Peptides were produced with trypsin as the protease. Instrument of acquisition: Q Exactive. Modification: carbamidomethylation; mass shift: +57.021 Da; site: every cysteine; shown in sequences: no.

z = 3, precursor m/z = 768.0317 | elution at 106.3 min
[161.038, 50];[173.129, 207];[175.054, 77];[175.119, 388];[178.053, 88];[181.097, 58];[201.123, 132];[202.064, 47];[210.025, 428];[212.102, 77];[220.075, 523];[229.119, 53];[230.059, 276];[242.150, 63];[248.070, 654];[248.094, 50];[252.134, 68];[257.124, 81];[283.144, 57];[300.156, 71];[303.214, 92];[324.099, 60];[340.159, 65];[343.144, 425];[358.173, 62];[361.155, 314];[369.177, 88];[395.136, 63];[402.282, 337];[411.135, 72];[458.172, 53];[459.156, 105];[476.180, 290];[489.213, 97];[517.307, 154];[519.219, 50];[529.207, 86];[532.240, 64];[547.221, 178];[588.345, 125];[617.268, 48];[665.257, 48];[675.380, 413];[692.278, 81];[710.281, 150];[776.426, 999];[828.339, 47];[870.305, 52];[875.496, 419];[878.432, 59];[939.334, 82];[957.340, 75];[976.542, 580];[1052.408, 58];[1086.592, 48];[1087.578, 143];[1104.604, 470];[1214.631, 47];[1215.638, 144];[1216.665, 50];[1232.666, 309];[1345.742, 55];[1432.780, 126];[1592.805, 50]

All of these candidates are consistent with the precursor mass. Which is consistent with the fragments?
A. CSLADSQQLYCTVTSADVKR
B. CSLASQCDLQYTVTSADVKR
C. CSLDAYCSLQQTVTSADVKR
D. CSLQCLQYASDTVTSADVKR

C.

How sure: 0.99
What each peak is: int. SL-CO (173.129), y1 (175.119), int. SL (201.123), a2 (220.075), int. LD (229.119), b2-H2O (230.059), int. LQ (242.150), b2 (248.070), int. QQ (257.124), int. LDA (300.156), y2 (303.214), int. YC (324.099), int. QQT-H2O (340.159), b3-H2O (343.144), int. QQT (358.173), b3 (361.155), int. AYC (395.136), y3 (402.282), int. YCS (411.135), b4-H2O (458.172), b4 (476.180), int. CSLQ (489.213), y4 (517.307), a5 (519.219), b5-H2O (529.207), b5 (547.221), y5 (588.345), y6 (675.380), b6-H2O (692.278), b6 (710.281), y7 (776.426), b7 (870.305), y8 (875.496), y15^2 (878.432), b8-H2O (939.334), b8 (957.340), y9 (976.542), b9-H2O (1052.408), y10-H2O (1086.592), y10-NH3 (1087.578), y10 (1104.604), y11-NH3 (1215.638), y11 (1232.666), y12 (1345.742), y13 (1432.780), y14 (1592.805)